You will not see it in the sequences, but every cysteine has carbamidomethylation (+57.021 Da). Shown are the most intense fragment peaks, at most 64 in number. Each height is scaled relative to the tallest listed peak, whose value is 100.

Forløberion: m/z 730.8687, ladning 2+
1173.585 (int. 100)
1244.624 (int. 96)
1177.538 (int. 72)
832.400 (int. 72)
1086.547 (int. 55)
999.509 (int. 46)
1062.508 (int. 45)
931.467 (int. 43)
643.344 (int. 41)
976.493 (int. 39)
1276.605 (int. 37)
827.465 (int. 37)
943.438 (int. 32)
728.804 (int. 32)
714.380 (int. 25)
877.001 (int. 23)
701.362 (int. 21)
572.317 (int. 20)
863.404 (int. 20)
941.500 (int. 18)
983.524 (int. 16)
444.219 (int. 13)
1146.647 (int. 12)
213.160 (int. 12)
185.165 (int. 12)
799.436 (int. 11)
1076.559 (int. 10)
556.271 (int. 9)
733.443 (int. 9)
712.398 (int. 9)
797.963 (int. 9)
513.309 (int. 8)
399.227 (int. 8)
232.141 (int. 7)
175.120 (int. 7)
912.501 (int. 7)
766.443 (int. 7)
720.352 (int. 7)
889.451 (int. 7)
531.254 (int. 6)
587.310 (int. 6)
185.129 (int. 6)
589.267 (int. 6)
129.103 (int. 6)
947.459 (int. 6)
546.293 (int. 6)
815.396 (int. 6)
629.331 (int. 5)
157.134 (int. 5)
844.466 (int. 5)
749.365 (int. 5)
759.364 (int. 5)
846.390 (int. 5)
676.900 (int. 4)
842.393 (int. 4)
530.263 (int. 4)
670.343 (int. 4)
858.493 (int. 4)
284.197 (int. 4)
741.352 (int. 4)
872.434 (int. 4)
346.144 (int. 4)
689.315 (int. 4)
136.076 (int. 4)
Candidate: AIVDMVMEKPDGR
ID confidence: firm
Alternatives: none found
Chemical formula: C61H105N17O20S2 | Calculated mass: 1459.7163 Da | Mass error: +4.5 ppm | Explained intensity: 36% | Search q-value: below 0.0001 | Taxon: Toxoplasma gondii | Neutral mass: 1459.723 Da
Matched peaks: a2 at 157.134, y1 at 175.120, b2 at 185.129, y2 at 232.141, b3 at 284.197, int VDM at 346.144, b4 at 399.227, y4 at 444.219, b5 at 530.263, y5 at 572.317, y10²⁺ at 589.267, b6 at 629.331, y6 at 701.362, y7 at 832.400, y8 at 931.467, b9-H2O at 999.509, y9 at 1062.508, y10 at 1177.538, y11 at 1276.605

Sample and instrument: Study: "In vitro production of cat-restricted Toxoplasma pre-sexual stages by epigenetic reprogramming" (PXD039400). Species listed for the study: Homo sapiens and Toxoplasma gondii RH. The sample was digested using trypsin. Instrument of acquisition: Q Exactive HF.